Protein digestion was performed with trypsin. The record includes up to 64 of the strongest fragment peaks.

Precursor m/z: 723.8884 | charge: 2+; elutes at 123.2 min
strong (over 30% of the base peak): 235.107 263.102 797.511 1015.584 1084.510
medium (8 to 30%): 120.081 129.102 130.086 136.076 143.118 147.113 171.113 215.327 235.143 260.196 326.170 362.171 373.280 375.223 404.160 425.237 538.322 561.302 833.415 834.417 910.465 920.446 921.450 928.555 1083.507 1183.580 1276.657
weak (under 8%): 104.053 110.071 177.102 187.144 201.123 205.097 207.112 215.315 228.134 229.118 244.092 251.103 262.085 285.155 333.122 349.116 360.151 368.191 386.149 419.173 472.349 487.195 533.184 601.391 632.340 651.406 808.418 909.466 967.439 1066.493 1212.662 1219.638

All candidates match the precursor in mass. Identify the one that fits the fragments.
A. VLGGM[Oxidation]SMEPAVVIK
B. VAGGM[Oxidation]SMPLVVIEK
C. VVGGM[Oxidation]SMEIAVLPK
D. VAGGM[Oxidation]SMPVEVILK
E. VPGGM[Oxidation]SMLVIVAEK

Answer: D

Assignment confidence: very strong
Fragment assignments: y7+ = 797.511 | y9+ = 1015.584 | y2+ = 260.196 | a2+ = 143.118 | internal PVEV = 425.237 | y1+ = 147.113 | b2+ = 171.113 | y8+ = 928.555 | y3+ = 373.280 | y1-H2O+ = 129.102 | internal PVEVI = 538.322 | y12+ = 1276.657 | y1-NH3+ = 130.086 | internal PVE = 326.170 | y4+ = 472.349 | internal AGGM[Oxidation] = 333.122 | internal GGM[Oxidation] = 262.085 | b3+ = 228.134 | y12-CH4SO+ = 1212.662 | y5+ = 601.391 | internal PVEVIL = 651.406 | b4+ = 285.155 | immonium M = 104.053 | b5-CH4SO+ = 368.191 | internal GGM[Oxidation]S = 349.116 | y11+ = 1219.638
Likely interfering peptide: DFVYSSNAWDLK (2+, m/z 722.84): b2+ = 263.102 | b3+ = 362.171 | y3+ = 375.223 | y4+ = 561.302 | y5+ = 632.340 | y7+ = 833.415 | y8+ = 920.446 | y9+ = 1083.507